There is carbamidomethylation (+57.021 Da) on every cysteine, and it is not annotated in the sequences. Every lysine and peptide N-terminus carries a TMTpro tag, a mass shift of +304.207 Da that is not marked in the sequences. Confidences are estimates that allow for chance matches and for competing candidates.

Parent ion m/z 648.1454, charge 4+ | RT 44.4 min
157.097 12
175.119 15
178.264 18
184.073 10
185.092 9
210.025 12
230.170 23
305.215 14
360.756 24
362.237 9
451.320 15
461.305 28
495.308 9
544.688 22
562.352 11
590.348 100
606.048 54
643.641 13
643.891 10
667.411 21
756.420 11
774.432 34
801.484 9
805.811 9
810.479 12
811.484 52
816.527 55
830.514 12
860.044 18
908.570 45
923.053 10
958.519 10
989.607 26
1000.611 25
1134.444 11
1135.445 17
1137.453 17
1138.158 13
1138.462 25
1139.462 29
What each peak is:
| m/z | ion |
|---|---|
| 175.119 | y1 |
| 360.756 | y3^2 |
| 989.607 | y6 |
| 495.308 | y6^2 |
| 816.527 | y9^2 |
| 544.688 | y9^3 |
| 860.044 | y10^2 |
| 908.570 | y11^2 |
| 606.048 | y11^3 |
| 1000.611 | y13^2 |
| 667.411 | y13^3 |
| 362.237 | b1 |
| 461.305 | b2 |
| 590.348 | b3 |
| 774.432 | b5 |
| 958.519 | b7 |
| 756.420 | b5-H2O |
| 562.352 | a3 |
| 643.641 | parent-H2O^4 |
| 643.891 | parent-NH3^4 |
| 157.097 | int. PS-CO |
| 185.092 | int. PS |
| 305.215 | intact tag |
Candidate sequences: {"GVEPSPSPIKPGDIKR": "99%"}
Elemental formula: C98[13C]21H200N24[15N]6O32 | Precursor error: +2.1 ppm | Bond coverage: 9 of 15 | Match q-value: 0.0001 | From protein: Ubiquitin recognition factor in ER-associated degradation protein 1 (Ufd1, P70362) | Position in protein: 241-256 | Species: Mus musculus

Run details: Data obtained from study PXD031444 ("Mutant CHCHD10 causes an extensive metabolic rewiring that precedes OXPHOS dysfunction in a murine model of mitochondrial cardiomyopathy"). The sample under study is from Mus musculus. Sample details: material: heart. Protein cleavage by trypsin. The spectra come from Orbitrap Fusion Lumos, and fragmentation was by HCD.